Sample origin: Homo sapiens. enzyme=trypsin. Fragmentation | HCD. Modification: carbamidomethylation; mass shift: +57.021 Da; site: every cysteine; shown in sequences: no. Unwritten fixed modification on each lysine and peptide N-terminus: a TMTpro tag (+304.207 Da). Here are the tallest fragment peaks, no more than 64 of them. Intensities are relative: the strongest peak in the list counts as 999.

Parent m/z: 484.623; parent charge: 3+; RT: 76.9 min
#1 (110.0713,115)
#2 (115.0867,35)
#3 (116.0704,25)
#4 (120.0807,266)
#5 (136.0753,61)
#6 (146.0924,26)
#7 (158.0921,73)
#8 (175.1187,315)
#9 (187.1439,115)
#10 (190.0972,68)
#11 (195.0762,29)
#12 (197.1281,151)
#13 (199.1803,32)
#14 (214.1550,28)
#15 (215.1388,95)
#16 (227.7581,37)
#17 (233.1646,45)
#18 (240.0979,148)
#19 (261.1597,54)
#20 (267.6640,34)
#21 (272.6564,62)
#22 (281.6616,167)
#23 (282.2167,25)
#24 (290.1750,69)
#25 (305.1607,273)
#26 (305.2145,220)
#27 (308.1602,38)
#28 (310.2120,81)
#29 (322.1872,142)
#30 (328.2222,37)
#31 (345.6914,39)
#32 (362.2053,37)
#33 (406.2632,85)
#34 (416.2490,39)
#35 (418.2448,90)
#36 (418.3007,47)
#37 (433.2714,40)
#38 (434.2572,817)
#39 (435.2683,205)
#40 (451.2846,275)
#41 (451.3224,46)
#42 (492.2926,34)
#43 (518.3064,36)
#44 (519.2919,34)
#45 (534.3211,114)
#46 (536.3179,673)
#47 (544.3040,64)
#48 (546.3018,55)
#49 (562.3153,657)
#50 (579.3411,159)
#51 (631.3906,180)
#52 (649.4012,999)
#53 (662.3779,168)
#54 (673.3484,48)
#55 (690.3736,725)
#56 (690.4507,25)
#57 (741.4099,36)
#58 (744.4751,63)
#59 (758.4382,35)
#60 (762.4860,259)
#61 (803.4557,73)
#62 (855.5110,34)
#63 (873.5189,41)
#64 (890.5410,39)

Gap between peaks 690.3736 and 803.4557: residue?
For a gap of 113.0821, the match is leucine or isoleucine (L/I), with residue mass 113.0841.

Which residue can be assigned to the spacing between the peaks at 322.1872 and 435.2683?
For a gap of 113.0811, the match is leucine or isoleucine (L/I), with residue mass 113.0841.

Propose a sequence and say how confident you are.
EQQILTLFR
Probability correct: 99%

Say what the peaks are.
649.4012 is y5, 434.2572 is b1, 690.3736 is b3, 536.3179 is y4, 562.3153 is b2, 175.1187 is y1, 305.1607 is y2-17, 120.0807 is F immonium, 762.4860 is y6, 305.2145 is intact tag, 435.2683 is y3, 631.3906 is y5-18, 662.3779 is a3, 197.1281 is LT-18 internal, 322.1872 is y2, 187.1439 is LT-28 internal, 534.3211 is a2, 215.1388 is LT internal, 418.2448 is y3-17, 406.2632 is a1, 310.2120 is ILT-18 internal, 158.0921 is y1-17, 803.4557 is b4, 544.3040 is b2-18, 744.4751 is y6-18, 261.1597 is LF internal, 673.3484 is b3-17, 233.1646 is LF-28 internal, 873.5189 is y7-17, 890.5410 is y7, 362.2053 is TLF internal, 328.2222 is ILT internal, 518.3064 is y4-18, 519.2919 is y4-17

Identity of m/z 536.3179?
Ion: y4. m/z: 536.3179. Corresponds to the last 4 residues (TLFR), charge 1+.